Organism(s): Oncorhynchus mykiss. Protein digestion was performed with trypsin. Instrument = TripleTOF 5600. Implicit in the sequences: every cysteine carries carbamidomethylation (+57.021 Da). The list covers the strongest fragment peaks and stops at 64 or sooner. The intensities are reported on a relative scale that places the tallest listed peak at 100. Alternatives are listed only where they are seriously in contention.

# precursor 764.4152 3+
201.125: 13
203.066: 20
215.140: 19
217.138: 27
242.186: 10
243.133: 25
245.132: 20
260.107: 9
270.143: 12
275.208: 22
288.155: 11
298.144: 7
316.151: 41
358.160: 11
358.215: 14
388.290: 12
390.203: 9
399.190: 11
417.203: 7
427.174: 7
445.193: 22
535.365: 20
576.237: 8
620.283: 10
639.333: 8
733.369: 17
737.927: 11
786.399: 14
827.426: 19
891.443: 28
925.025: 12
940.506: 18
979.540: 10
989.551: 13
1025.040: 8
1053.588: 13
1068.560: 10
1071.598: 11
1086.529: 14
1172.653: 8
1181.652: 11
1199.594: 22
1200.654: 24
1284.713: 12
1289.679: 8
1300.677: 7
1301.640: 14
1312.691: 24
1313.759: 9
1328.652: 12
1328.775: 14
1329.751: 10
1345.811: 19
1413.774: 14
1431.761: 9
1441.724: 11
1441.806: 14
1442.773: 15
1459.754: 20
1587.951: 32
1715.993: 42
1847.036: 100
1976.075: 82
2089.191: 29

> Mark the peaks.
- 275.208: y2 +KK
- 388.290: y3 +L
- 535.365: y4 +F
- 1345.811: y11
- 737.927: y12(2+) +E
- 1587.951: y13 +I
- 1715.993: y14 +Q
- 1847.036: y15 +M
- 1976.075: y16 +E
- 2089.191: y17 +L
- 203.066: b2 +SD
- 316.151: b3 +L
- 445.193: b4 +E
- 576.237: b5 +M
- 1328.775: y11-NH3
- 979.540: y16-H2O(2+)
- 298.144: b3-H2O
- 427.174: b4-H2O
- 288.155: a3
- 215.140: int. LE-CO
- 242.186: int. LK
- 243.133: int. LE
- 260.107: int. MQ
- 358.160: int. DLE

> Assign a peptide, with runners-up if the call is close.
SDLEMQIEGLREELIFLKK
Reliability: 99%

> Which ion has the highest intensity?
mz=1847.036; ion=y15; description=the last 15 residues (MQIEGLREELIFLKK), charge 1+

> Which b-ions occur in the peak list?
b2, b3, b4 and b5.

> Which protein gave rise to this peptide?
IF rod domain-containing protein (GSONMT00073542001, A0A060WEJ3), residues 192 to 210; it is shared, with other genes numbering 2.

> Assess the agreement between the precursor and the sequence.
From the calculated m/z, 764.4154, an error of -0.2 ppm follows.